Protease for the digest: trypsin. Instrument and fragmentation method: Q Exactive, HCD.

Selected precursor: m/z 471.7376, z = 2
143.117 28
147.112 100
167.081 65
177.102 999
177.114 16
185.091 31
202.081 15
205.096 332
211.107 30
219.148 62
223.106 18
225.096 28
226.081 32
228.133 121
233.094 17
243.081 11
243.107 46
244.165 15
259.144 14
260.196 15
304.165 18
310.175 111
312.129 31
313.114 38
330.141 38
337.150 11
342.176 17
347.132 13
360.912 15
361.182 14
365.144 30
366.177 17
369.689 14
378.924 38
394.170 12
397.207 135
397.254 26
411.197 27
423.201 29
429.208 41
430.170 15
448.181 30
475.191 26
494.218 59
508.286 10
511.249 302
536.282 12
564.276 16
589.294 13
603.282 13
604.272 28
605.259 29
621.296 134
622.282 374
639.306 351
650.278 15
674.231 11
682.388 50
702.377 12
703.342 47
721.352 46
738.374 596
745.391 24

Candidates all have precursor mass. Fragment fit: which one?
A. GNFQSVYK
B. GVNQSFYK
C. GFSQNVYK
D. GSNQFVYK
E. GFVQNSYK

Candidate E: GFVQNSYK. b and y ions matched in the spectrum: 2 for A, 2 for B, 5 for C, 2 for D and 9 for E.

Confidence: near certain
Matched peaks: 147.112 [y(1)], 177.102 [a(2)], 202.081 [internal NS], 205.096 [b(2)], 228.133 [internal VQ], 243.107 [internal QN], 304.165 [b(3)], 310.175 [y(2)], 312.129 [internal QNS-H2O], 330.141 [internal QNS], 342.176 [internal VQN], 347.132 [internal NSY-H2O], 361.182 [y(6)-NH3++], 365.144 [internal NSY], 369.689 [y(6)++], 397.207 [y(3)], 429.208 [internal VQNS], 494.218 [y(4)-NH3], 511.249 [y(4)], 621.296 [y(5)-H2O], 622.282 [y(5)-NH3], 639.306 [y(5)], 721.352 [y(6)-NH3], 738.374 [y(6)]